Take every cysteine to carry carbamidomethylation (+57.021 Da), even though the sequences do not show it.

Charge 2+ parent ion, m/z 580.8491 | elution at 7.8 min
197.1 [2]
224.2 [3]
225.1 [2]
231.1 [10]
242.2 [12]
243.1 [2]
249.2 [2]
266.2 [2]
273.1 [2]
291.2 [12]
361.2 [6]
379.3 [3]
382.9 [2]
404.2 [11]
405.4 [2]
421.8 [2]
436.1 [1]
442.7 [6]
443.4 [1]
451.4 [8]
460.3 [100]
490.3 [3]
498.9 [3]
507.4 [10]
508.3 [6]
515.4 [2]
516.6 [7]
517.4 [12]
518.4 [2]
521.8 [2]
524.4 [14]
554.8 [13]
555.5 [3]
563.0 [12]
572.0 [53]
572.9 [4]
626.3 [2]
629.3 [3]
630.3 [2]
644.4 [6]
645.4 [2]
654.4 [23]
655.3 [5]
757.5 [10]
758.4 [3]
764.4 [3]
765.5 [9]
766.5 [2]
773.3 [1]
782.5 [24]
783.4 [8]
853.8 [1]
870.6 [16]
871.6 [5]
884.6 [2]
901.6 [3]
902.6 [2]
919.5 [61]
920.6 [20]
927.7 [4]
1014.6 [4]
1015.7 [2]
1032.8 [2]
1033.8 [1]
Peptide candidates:
1. LKHQHIIGSK | 99%
Formula: C52H89N17O13
Calculated monoisotopic mass: 1159.6826 Da
Error: +0.9 ppm
Intensity explained: 81%
Bond coverage: 9 of 9
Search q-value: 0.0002
Protein match: Probable cytosol aminopeptidase (ampA, A0A0H3K700)
Residues: 44-53
Organism: Staphylococcus aureus
Observed mass: 1159.684 Da
Residues the ladder does not order: none
Peak identities: b2-18 = 224.2; b2 = 242.2; y3-18 = 273.1; y3 = 291.2; b3-18 = 361.2; b3 = 379.3; y4 = 404.2; y4 iso1 = 405.4; y8^2 = 460.3; b4-17 = 490.3; b4 = 507.4; y5 = 517.4; y5 iso1 = 518.4; y9^2 = 524.4; precursor-18^2 = 572.0; b5 = 644.4; b5 iso1 = 645.4; y6 = 654.4; y6 iso1 = 655.3; b6 = 757.5; b6 iso1 = 758.4; y7-18 = 764.4; y7-17 = 765.5; y7-17 iso1 = 766.5; y7 = 782.5; y7 iso1 = 783.4; b7 = 870.6; b7 iso1 = 871.6; y8-18 = 901.6; y8 = 919.5; y8 iso1 = 920.6; b8 = 927.7; b9 = 1014.6; b9 iso1 = 1015.7

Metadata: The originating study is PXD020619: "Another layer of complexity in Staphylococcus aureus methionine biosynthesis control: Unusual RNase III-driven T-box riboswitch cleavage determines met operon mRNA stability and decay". Sample: Staphylococcus aureus subsp. aureus str. Newman. The sample was digested using trypsin. Dissociation method: CID. Fragments were measured at unit resolution, so match them within 0.5 m/z.